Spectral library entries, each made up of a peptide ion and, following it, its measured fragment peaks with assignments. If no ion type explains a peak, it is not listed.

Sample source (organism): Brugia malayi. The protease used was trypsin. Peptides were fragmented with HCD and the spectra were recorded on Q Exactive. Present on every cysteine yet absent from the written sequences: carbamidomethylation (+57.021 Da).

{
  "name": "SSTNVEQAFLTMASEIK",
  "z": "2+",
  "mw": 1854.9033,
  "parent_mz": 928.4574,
  "peaks": {"120.081": [1000, "imm F"], "1367.680": [500, "y12"], "147.112": [469, "y1"], "258.108": [460, "b3-H2O"], "779.390": [441, "y7"], "1039.549": [426, "y9"], "489.229": [397, "b5"], "216.097": [392, "internal TN"], "892.477": [314, "y8"], "1110.580": [300, "y10"], "201.123": [287, "internal VE-CO"], "129.102": [265, "y1-H2O"], "1238.641": [224, "y11"], "175.071": [220, "b2"], "130.086": [218, "y1-NH3"], "229.118": [213, "internal VE"], "147.076": [212, "a2"], "217.081": [203, "internal SE"], "472.204": [198, "b5-NH3"], "186.123": [196, "internal NV-CO"], "476.269": [191, "y4"], "547.306": [190, "y5"], "101.071": [190, "imm Q"], "372.150": [187, "b4-H2O"], "461.233": [179, "a5"], "260.196": [177, "y2"], "102.055": [177, "imm E"], "1466.740": [176, "y13"], "215.138": [173, "internal LT"], "678.347": [172, "y6"], "214.118": [151, "internal NV"], "390.160": [149, "b4"], "157.061": [145, "b2-H2O"], "219.112": [143, "internal AF"]}
}
Confidence: high, 99%

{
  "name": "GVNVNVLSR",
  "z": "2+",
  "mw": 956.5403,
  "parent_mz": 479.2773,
  "peaks": {"129.102": [1000, "a2"], "588.345": [602, "y5"], "801.456": [394, "y7"], "157.097": [241, "b2"], "175.119": [241, "y1"], "687.413": [204, "y6"], "271.140": [197, "b3"], "474.303": [157, "y4"], "375.234": [152, "y3"], "262.150": [123, "y2"], "158.092": [102, "y1-NH3"], "784.430": [82, "y7-NH3"], "571.318": [81, "y5-NH3"], "245.124": [80, "y2-NH3"], "358.208": [60, "y3-NH3"], "327.201": [50, "internal NVL"], "370.208": [48, "b4"]}
}
Confidence: high, 99%

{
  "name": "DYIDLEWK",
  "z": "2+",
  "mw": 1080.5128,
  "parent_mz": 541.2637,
  "peaks": {"251.102": [1000, "a2"], "136.075": [532, "imm Y"], "803.428": [276, "y6"], "333.191": [247, "y2"], "159.091": [245, "imm W"], "690.344": [238, "y5"], "201.123": [233, "internal ID-CO"], "229.118": [179, "internal ID"], "279.097": [144, "b2"], "147.113": [125, "y1"], "130.086": [109, "y1-NH3"], "129.102": [103, "y1-H2O"], "575.318": [94, "y4"], "444.223": [66, "y3-H2O"], "358.160": [65, "internal DLE"], "102.055": [47, "imm E"], "462.233": [38, "y3"], "342.202": [35, "internal IDL"], "316.164": [34, "y2-NH3"], "243.134": [33, "internal LE"], "544.239": [21, "internal DLEW"], "215.139": [21, "internal LE-CO"], "392.181": [20, "b3"], "261.086": [18, "b2-H2O"], "316.128": [16, "internal EW"], "507.208": [16, "b4"]}
}
Confidence: high, 99%

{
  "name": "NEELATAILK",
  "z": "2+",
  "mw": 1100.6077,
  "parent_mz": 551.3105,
  "peaks": {"102.055": [1000, "imm E"], "244.092": [963, "b2"], "216.097": [886, "a2"], "858.527": [812, "y8"], "616.401": [766, "y6"], "129.102": [725, "y1-H2O"], "147.113": [664, "y1"], "729.485": [635, "y7"], "260.196": [633, "y2"], "226.082": [617, "b2-H2O"], "226.118": [557, "internal ATA-H2O"], "373.134": [503, "b3"], "130.086": [422, "y1-NH3"], "545.364": [365, "y5"], "286.175": [346, "internal LAT"], "268.165": [323, "internal LAT-H2O"], "227.066": [309, "b2-NH3"], "357.213": [272, "internal LATA"], "373.280": [202, "y3"], "444.317": [194, "y4"], "356.108": [191, "b3-NH3"], "244.128": [150, "internal ATA"], "840.517": [116, "y8-H2O"]}
}
Confidence: high, 99%